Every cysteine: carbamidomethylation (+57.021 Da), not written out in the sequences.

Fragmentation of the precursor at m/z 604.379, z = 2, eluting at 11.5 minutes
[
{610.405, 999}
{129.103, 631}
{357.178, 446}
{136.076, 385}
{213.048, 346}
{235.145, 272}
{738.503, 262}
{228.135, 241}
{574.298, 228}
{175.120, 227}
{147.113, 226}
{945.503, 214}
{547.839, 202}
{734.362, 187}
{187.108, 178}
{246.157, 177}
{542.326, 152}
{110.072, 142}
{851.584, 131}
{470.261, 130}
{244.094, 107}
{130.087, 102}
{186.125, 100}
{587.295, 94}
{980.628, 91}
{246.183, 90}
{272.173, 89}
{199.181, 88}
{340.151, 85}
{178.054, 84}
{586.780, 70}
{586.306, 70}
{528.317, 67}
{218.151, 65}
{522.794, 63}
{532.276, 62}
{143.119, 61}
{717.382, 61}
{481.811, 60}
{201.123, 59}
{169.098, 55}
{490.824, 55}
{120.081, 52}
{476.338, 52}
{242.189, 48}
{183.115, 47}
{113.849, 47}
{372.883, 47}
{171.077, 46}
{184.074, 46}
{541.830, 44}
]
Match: INELKPLKPR
Estimated confidence: tentative
Lower-ranked matches: INELKPIKPR, speculative
Measured neutral mass: 1206.743 Da
Peak labels, taking the likeliest candidate:
  175.120 y1
  228.135 b2
  272.173 y2
  340.151 b3-NH3
  357.178 b3
  470.261 b4
  481.811 y8-H2O(2+)
  547.839 y9(2+)
  610.405 y5
  738.503 y6
  851.584 y7
  980.628 y8

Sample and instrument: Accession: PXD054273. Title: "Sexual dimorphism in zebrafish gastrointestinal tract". Sample source (organism): Danio rerio. Experimental condition: material: gastrointestinal tract. Enzymatic digestion was performed using trypsin. The peptide ions were fragmented by HCD; the mass spectrometer was Q Exactive HF.